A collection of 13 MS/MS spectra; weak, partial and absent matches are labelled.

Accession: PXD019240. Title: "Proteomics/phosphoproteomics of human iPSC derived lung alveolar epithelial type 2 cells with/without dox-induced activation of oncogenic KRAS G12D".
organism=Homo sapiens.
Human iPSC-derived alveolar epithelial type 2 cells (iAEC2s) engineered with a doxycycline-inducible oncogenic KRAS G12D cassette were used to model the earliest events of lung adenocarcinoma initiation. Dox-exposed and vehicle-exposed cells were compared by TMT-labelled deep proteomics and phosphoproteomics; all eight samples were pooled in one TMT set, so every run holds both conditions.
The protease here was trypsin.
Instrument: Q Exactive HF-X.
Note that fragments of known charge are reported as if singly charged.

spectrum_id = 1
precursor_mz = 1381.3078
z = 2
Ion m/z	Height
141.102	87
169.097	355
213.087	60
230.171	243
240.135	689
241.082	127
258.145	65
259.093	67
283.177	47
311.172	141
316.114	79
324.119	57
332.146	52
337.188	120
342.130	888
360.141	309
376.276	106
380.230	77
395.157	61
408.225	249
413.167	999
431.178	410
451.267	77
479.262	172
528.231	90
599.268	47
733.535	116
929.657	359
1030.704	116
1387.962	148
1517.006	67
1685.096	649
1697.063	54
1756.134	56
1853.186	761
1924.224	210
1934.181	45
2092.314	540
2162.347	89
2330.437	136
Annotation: 376.276 y_1 +K(+229.16); 733.535 y_2 +K(+229.16); 929.657 y_4 +PV; 1030.704 y_5 +T; 1387.962 y_6 +K(+229.16); 1517.006 y_7 +E; 1685.096 y_9 +PA; 1756.134 y_10 +A; 1853.186 y_11 +P; 1924.224 y_12 +A; 2092.314 y_14 +PA; 259.093 b_2 +(+42.01)-SE; 360.141 b_3 +T; 431.178 b_4 +A; 528.231 b_5 +P; 599.268 b_6 +A; 241.082 b_2-H2O; 342.130 b_3-H2O; 413.167 b_4-H2O; 332.146 a_3; 141.102 int. AP-CO; 169.097 int. AP; 240.135 int. APA; 311.172 int. APAA; 337.188 int. PAAP; 408.225 int. PAAPA; 479.262 int. PAAPAA; 230.171 intact tag
Sequence: (+42.01)-SETAPAAPAAPAPAEK(+229.16)TPVK(+229.16)K(+229.16) (secure, 99%)
Calculated mass: 2760.5994 Da
From protein: Histone H1.4 (H1-4, P10412)
Protein's organism: Homo sapiens

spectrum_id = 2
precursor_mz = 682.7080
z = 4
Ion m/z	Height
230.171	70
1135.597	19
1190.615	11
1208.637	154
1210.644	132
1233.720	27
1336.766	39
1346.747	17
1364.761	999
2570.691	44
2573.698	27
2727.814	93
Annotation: 2727.814 p; 230.171 intact tag
Sequence: (+229.16)-LTEAK(+229.16)PVDK(+229.16)VK(+229.16)LIK(+229.16) (uncertain, 60%)

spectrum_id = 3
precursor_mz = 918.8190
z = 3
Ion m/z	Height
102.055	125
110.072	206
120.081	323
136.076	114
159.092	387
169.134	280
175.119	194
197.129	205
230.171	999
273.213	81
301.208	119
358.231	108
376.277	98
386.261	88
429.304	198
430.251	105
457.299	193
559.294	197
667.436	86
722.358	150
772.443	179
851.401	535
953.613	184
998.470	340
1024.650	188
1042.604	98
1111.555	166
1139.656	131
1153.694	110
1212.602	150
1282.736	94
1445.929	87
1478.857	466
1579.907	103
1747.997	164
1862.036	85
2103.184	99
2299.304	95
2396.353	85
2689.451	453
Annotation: 175.119 y_1 +R; 301.208 b_1 +(+229.16)-A; 430.251 b_2 +E; 559.294 b_3 +E; 722.358 b_4 +Y; 851.401 b_5 +E; 998.470 b_6 +F; 1111.555 b_7 +L; 1212.602 b_8 +T; 953.613 y_7-CH4SO; 1024.650 y_8-CH4SO; 1153.694 y_9-CH4SO; 1282.736 y_10-CH4SO; 1478.857 y_12-CH4SO; 1579.907 y_13-CH4SO; 273.213 a_1; 102.055 imm E; 120.081 imm F; 136.076 imm Y; 230.171 intact tag
Sequence: (+229.16)-AEEYEFLTPVEEAPK(+229.16)GM(+15.99)LAR (probable, 90%)
Calculated mass: 2753.4352 Da
From protein: Rho GDP-dissociation inhibitor 1 (ARHGDIA, P52565)
Protein's organism: Homo sapiens

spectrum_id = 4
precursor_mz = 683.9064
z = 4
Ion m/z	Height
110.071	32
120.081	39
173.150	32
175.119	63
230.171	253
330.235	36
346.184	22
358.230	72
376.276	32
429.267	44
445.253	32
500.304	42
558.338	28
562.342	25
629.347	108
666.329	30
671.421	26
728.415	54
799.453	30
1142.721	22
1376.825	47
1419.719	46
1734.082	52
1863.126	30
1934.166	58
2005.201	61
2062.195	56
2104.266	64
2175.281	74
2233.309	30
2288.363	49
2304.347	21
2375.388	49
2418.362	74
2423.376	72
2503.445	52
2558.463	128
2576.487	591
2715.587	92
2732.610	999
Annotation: 175.119 y_1 +R; 346.184 y_3 +NG; 445.253 y_4 +V; 558.338 y_5 +I; 671.421 y_6 +L; 1142.721 y_8 +NK(+229.16); 1376.825 y_10 +SF; 1734.082 y_11 +K(+229.16); 1863.126 y_12 +E; 1934.166 y_13 +A; 2005.201 y_14 +A; 2104.266 y_15 +V; 2233.309 y_16 +E; 2304.347 y_17 +A; 2375.388 y_18 +A; 358.230 b_1 +(+229.16)-Q; 429.267 b_2 +A; 500.304 b_3 +A; 629.347 b_4 +E; 728.415 b_5 +V; 799.453 b_6 +A; 2062.195 b_13; 2175.281 b_14 +L; 2288.363 b_15 +I; 330.235 a_1; 2732.610 p; 120.081 imm F; 230.171 intact tag
Sequence: (+229.16)-QAAEVAAEK(+229.16)SFNK(+229.16)LIVNGR (secure, 99%)
Calculated mass: 2731.5953 Da
From protein: Pre-mRNA-splicing factor RBM22 (RBM22, Q9NW64)
Protein's organism: Homo sapiens

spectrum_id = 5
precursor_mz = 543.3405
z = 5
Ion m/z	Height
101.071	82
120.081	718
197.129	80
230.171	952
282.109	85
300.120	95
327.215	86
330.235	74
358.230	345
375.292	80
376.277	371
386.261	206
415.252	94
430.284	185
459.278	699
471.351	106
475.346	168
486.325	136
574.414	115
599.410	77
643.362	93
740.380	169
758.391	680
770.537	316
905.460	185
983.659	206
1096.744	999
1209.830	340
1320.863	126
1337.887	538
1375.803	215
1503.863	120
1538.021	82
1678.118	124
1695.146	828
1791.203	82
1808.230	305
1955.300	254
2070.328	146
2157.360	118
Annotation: 376.277 y_1 +K(+229.16); 475.346 y_2 +V; 574.414 y_3 +V; 770.537 y_5 +PV; 983.659 y_7 +GR; 1096.744 y_8 +I; 1209.830 y_9 +I; 1337.887 y_10 +Q; 1695.146 y_11 +K(+229.16); 1808.230 y_12 +L; 1955.300 y_13 +F; 2070.328 y_14 +D; 2157.360 y_15 +S; 358.230 b_1 +(+229.16)-Q; 459.278 b_2 +T; 643.362 b_4 +PS; 758.391 b_5 +D; 905.460 b_6 +F; 1375.803 b_8 +LK(+229.16); 1503.863 b_9 +Q; 1320.863 y_10-NH3; 1678.118 y_11-NH3; 1791.203 y_12-NH3; 740.380 b_5-H2O; 330.235 a_1; 197.129 int. PV; 282.109 int. PSD-H2O; 300.120 int. PSD; 327.215 int. IGR; 471.351 int. LK(+229.16); 486.325 int. K(+229.16)Q; 599.410 int. LK(+229.16)Q; 101.071 imm Q; 120.081 imm F; 230.171 intact tag
Sequence: (+229.16)-QTPSDFLK(+229.16)QIIGRPVVVK(+229.16) (secure, 99%)
Calculated mass: 2711.6670 Da
From protein: U6 snRNA-associated Sm-like protein LSm6 (LSM6, P62312)
Protein's organism: Homo sapiens

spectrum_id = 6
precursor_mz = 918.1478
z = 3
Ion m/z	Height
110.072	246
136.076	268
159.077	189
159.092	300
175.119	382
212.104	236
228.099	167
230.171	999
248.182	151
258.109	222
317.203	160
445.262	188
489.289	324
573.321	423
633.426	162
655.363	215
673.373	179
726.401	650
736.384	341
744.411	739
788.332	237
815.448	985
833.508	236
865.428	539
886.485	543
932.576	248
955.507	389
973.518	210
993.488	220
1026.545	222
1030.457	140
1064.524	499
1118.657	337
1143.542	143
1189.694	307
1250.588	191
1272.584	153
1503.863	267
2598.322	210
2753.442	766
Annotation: 175.119 y_1 +R; 633.426 y_3 +TK(+229.16); 833.508 y_5 +AE; 932.576 y_6 +V; 1118.657 y_7 +W; 1189.694 y_8 +A; 317.203 b_1 +(+229.16)-S; 445.262 b_2 +Q; 573.321 b_3 +Q; 736.384 b_4 +Y; 865.428 b_5 +E; 993.488 b_6 +Q; 1064.524 b_7 +A; 1250.588 b_9 +AD; 258.109 int. AAD; 136.076 imm Y; 159.092 imm W; 230.171 intact tag
Sequence: (+229.16)-SQQYEQAADAELAWVAETK(+229.16)R (secure, 99%)
Calculated mass: 2751.4234 Da
From protein: Microtubule-actin cross-linking factor 1, isoforms 6/7 (MACF1, O94854)
Protein's organism: Homo sapiens

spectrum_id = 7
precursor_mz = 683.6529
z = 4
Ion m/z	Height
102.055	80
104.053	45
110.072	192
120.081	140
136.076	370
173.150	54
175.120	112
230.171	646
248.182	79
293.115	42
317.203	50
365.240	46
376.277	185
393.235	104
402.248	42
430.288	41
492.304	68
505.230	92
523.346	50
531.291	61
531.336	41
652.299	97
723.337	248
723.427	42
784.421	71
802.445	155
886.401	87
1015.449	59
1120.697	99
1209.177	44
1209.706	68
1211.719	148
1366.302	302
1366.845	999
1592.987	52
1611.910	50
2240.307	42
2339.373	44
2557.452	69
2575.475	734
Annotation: 376.277 y_1 +K(+229.16); 1120.697 y_5; 1592.987 y_7 +K(+229.16)D; 2240.307 y_12; 2339.373 y_13 +V; 393.235 b_1 +(+229.16)-Y; 492.304 b_2 +V; 1611.910 b_9; 365.240 a_1; 1366.302 p^2; 102.055 imm E; 136.076 imm Y; 230.171 intact tag
Sequence: (+229.16)-YVYELLEK(+229.16)DC(+57.02)NLK(+229.16)K(+229.16) (probable, 90%)
Calculated mass: 2730.5802 Da
From protein: Cotranscriptional regulator ARB2A (ARB2A, Q8WUF8)
Protein's organism: Homo sapiens

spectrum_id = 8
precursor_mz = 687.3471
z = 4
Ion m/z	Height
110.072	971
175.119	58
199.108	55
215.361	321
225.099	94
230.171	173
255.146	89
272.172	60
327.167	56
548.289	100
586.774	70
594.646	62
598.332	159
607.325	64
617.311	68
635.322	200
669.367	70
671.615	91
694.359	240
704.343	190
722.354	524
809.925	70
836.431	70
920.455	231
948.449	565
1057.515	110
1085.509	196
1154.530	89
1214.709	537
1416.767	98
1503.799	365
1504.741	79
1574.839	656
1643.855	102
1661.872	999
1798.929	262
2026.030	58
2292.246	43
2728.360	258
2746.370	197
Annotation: 175.119 y_1 +R; 272.172 y_2 +P; 598.332 y_5 +PQT; 669.367 y_6 +A; 1214.709 y_9 +STK(+229.16); 1416.767 y_11 +SD; 1503.799 y_12 +S; 1574.839 y_13 +A; 1661.872 y_14 +S; 1798.929 y_15 +H; 548.289 b_4; 635.322 b_5 +S; 722.354 b_6 +S; 948.449 b_8 +PE; 1085.509 b_9 +H; 586.774 b_10^2 +S; 255.146 y_2-NH3; 1643.855 y_14-H2O; 617.311 b_5-H2O; 704.343 b_6-H2O; 1154.530 b_10-H2O; 607.325 a_5; 694.359 a_6; 920.455 a_8; 1057.515 a_9; 2746.370 p; 199.108 int. TP; 225.099 int. HS; 327.167 int. PQT; 110.072 imm H; 230.171 intact tag
Sequence: (+229.16)-GSSSSSPEHSASSDSTK(+229.16)APQTPR (secure, 99%)
Calculated mass: 2745.3571 Da
From protein: Ubiquitin carboxyl-terminal hydrolase 36 (USP36, Q9P275)
Protein's organism: Homo sapiens

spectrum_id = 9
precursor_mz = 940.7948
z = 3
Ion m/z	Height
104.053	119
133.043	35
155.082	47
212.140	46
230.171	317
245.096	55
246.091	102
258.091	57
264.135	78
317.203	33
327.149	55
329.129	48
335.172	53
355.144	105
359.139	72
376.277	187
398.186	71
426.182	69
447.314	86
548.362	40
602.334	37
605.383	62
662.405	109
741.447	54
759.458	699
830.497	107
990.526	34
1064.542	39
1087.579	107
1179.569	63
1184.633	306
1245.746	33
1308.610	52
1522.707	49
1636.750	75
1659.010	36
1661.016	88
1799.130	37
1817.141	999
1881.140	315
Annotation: 376.277 y_1 +K(+229.16); 447.314 y_2 +A; 548.362 y_3 +T; 605.383 y_4 +G; 662.405 y_5 +G; 759.458 y_6 +P; 830.497 y_7 +A; 990.526 y_8 +C(+57.02); 1087.579 y_9 +P; 1184.633 y_10 +P; 245.096 b_2 +(+42.01)-AM; 359.139 b_3 +N; 1064.542 b_7; 1179.569 b_8 +D; 1308.610 b_9 +E; 1522.707 b_11 +VD; 1636.750 b_13 +GG; 741.447 y_6-H2O; 155.082 int. GP; 246.091 int. MN; 258.091 int. PC(+57.02); 329.129 int. PC(+57.02)A; 355.144 int. PPC(+57.02); 426.182 int. PPC(+57.02)A; 602.334 int. K(+229.16)DE; 104.053 imm M; 133.043 imm C(cam); 230.171 intact tag
Sequence: (+42.01)-AMNYNAK(+229.16)DEVDGGPPC(+57.02)APGGTAK(+229.16) (secure, 99%)
Calculated mass: 2819.3624 Da
From protein: Cell cycle control protein 50A (TMEM30A, Q9NV96)
Protein's organism: Homo sapiens

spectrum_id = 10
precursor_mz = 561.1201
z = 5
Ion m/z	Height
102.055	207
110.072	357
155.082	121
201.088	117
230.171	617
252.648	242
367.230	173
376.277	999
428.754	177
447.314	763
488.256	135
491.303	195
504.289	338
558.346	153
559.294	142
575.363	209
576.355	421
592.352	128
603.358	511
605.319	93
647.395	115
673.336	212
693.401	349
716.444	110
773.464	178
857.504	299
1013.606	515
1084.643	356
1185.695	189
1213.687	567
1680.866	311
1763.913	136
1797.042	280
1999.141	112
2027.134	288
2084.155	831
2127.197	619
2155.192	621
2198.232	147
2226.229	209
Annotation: 376.277 y_1 +K(+229.16); 447.314 y_2 +A; 576.355 y_3 +E; 647.395 y_4 +A; 488.256 b_2 +(+229.16)-EE; 559.294 b_3 +A; 1013.606 b_5 +PK(+229.16); 1084.643 b_6 +A; 1213.687 b_7 +E; 1797.042 b_10 +PEK(+229.16); 2027.134 b_12 +TE; 2084.155 b_13 +G; 2155.192 b_14 +A; 2226.229 b_15 +A; 558.346 y_3-H2O; 1185.695 a_7; 1999.141 a_12; 2127.197 a_14; 2198.232 a_15; 201.088 int. EA; 102.055 imm E; 230.171 intact tag
Sequence: (+229.16)-EEAPK(+229.16)AEPEK(+229.16)TEGAAEAK(+229.16) (secure, 99%)
Calculated mass: 2800.5630 Da
From protein: Brain acid soluble protein 1 (BASP1, P80723)
Protein's organism: Homo sapiens

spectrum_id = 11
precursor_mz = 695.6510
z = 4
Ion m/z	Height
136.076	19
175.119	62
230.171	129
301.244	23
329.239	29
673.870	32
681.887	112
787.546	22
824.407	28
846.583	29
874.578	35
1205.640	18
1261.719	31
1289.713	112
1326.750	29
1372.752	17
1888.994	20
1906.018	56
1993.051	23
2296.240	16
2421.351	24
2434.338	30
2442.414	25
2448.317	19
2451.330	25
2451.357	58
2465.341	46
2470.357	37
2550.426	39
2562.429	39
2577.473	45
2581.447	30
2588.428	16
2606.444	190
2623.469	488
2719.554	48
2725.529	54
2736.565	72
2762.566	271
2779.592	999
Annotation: 175.119 y_1 +R; 824.407 y_8; 1906.018 y_16; 1993.051 y_17 +S; 2451.357 y_19 +TK(+229.16); 329.239 b_1 +(+229.16)-V; 787.546 b_3 +TK(+229.16); 874.578 b_4 +S; 2442.414 b_18; 1888.994 y_16-NH3; 2434.338 y_19-NH3; 301.244 a_1; 846.583 a_4; 2779.592 p; 136.076 imm Y; 230.171 intact tag
Sequence: (+229.16)-VTK(+229.16)SPGETSK(+229.16)PRPFAGGGYR (probable, 90%)
Calculated mass: 2778.5749 Da
From protein: NSFL1 cofactor p47 (NSFL1C, Q9UNZ2)
Protein's organism: Homo sapiens

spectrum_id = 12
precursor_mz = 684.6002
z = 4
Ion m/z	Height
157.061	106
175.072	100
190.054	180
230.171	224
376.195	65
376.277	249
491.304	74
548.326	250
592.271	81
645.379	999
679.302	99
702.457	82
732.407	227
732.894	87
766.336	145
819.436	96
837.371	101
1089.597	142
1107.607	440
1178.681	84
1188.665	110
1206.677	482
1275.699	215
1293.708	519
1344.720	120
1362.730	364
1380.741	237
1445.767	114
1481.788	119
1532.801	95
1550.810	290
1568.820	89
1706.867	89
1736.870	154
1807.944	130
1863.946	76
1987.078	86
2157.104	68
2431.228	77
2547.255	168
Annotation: 376.277 y_1 +K(+229.16); 491.304 y_2 +D; 548.326 y_3 +G; 645.379 y_4 +P; 732.407 y_5 +S; 819.436 y_6 +S; 702.457 b_2 +(+229.16)-K(+229.16)D; 1107.607 b_7; 1206.677 b_8 +V; 1293.708 b_9 +S; 1380.741 b_10 +S; 1481.788 b_11 +T; 1568.820 b_12 +S; 1089.597 b_7-H2O; 1188.665 b_8-H2O; 1275.699 b_9-H2O; 1362.730 b_10-H2O; 1550.810 b_12-H2O; 1178.681 a_8; 157.061 int. SS-H2O; 175.072 int. SS; 230.171 intact tag
Sequence: (+229.16)-K(+229.16)DSGSSSVSSTSSSSSSSPGDK(+229.16) (secure, 99%)
Calculated mass: 2734.3713 Da
From protein: Zinc finger protein 703 (ZNF703, Q9H7S9)
Protein's organism: Homo sapiens

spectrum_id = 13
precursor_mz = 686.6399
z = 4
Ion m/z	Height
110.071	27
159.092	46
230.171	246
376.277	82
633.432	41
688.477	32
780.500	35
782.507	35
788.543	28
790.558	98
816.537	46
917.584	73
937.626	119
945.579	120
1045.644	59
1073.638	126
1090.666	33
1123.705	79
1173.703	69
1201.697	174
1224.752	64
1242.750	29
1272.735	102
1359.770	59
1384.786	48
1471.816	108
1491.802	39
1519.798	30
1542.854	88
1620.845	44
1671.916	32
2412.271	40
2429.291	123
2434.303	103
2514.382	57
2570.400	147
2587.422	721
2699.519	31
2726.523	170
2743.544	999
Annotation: 376.277 y_1 +K(+229.16); 790.558 y_3 +GK(+229.16); 937.626 y_4 +F; 1123.705 y_5 +W; 1224.752 y_6 +T; 1384.786 y_7 +C(+57.02); 1471.816 y_8 +S; 1542.854 y_9 +A; 688.477 b_2 +(+229.16)-TK(+229.16); 816.537 b_3 +Q; 945.579 b_4 +E; 1073.638 b_5 +Q; 1201.697 b_6 +Q; 1272.735 b_7 +A; 1359.770 b_8 +S; 1519.798 b_9 +C(+57.02); 1620.845 b_10 +T; 788.543 a_3; 917.584 a_4; 1045.644 a_5; 1173.703 a_6; 1491.802 a_9; 2743.544 p; 159.092 imm W; 230.171 intact tag
Sequence: (+229.16)-TK(+229.16)QEQQASC(+57.02)TWFGK(+229.16)K(+229.16) (secure, 99%)
Calculated mass: 2742.5298 Da
From protein: Peripheral plasma membrane protein CASK (CASK, O14936)
Protein's organism: Homo sapiens